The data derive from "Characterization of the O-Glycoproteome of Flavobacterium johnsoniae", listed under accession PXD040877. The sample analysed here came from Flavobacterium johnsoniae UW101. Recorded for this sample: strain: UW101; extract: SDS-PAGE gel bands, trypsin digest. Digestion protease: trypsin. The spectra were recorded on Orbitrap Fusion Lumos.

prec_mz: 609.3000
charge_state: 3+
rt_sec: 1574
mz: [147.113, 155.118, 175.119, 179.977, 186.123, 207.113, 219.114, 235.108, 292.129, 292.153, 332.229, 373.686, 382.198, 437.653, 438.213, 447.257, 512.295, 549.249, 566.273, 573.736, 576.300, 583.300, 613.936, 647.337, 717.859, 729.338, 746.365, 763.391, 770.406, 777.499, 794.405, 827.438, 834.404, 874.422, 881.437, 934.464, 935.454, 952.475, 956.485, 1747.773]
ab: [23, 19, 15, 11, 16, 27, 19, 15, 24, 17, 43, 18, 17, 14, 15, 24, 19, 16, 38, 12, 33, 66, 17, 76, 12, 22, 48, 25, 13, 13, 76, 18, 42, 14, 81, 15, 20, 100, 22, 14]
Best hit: [Delta:H(2)C(2)]-KNWQYQASFAEDGKK (0.90)
Modified residues: an acetaldehyde adduct on the N-terminus
Error: -0.7 ppm
Protein: YD repeat protein (Fjoh_0606, A5FMC0)
Residues: 352-366
Species: Flavobacterium johnsoniae
Order taken from the database: N2-Q4, G13-K14
Peak labels: {"147.113": "y1", "155.118": "b1", "186.123": "int GK", "207.113": "int SF-CO", "219.114": "int FA", "235.108": "int SF", "292.129": "int QY", "292.153": "b4++", "332.229": "y3", "373.686": "b5++", "438.213": "b3-NH3", "447.257": "y4", "566.273": "b4-NH3", "576.300": "y5", "583.300": "b4", "647.337": "y6", "729.338": "b5-NH3", "746.365": "b5", "794.405": "y7", "874.422": "b6", "881.437": "y8", "934.464": "y9-H2O", "935.454": "y9-NH3", "952.475": "y9"}